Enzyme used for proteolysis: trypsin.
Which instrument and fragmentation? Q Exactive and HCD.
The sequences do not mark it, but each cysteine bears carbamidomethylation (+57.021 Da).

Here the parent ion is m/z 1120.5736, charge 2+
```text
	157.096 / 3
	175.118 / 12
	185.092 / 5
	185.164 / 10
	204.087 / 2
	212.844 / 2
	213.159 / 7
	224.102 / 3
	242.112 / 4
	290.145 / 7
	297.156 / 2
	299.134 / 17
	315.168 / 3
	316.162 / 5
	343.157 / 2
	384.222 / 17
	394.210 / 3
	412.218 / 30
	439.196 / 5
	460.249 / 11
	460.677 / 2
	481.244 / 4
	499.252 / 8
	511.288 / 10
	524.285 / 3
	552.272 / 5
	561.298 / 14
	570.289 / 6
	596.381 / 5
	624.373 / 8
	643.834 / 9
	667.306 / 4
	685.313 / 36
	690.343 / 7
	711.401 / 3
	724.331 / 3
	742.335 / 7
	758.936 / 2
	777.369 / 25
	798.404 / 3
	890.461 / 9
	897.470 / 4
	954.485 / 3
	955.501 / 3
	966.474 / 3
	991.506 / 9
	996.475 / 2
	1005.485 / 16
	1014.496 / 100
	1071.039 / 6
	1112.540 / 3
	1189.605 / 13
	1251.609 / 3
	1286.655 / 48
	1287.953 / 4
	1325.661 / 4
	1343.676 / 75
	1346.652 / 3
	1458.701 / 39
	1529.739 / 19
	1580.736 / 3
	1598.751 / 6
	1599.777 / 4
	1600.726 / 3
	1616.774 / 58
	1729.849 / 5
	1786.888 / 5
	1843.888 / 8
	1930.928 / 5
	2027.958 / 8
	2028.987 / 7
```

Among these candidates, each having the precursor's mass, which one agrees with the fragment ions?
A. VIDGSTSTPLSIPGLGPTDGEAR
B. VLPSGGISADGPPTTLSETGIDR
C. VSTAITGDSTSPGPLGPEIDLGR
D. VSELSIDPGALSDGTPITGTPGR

B fits best. Count the b and y ions that match: 5 for A, 27 for B, 3 for C and 2 for D.

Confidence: near certain, 99%
Peak assignments: 157.096 (internal PS-28), 175.118 (y1), 185.092 (internal PS), 185.164 (a2), 213.159 (b2), 224.102 (internal PSG-18), 242.112 (internal PSG), 290.145 (y2), 299.134 (internal PSGG), 315.168 (internal SGGI), 412.218 (internal PSGGI), 460.249 (y4), 499.252 (internal PSGGIS), 511.288 (b6), 561.298 (y5), 624.373 (b7), 643.834 (y12(2+)), 690.343 (y6), 711.401 (b8), 777.369 (y7), 890.461 (y8), 897.470 (b10), 954.485 (b11), 991.506 (y9), 1005.485 (y21-18(2+)), 1014.496 (y21(2+)), 1071.039 (y22(2+)), 1189.605 (y11), 1286.655 (y12), 1325.661 (y13-18), 1343.676 (y13), 1458.701 (y14), 1529.739 (y15), 1598.751 (y16-18), 1616.774 (y16), 1729.849 (y17), 1786.888 (y18), 1843.888 (y19), 1930.928 (y20)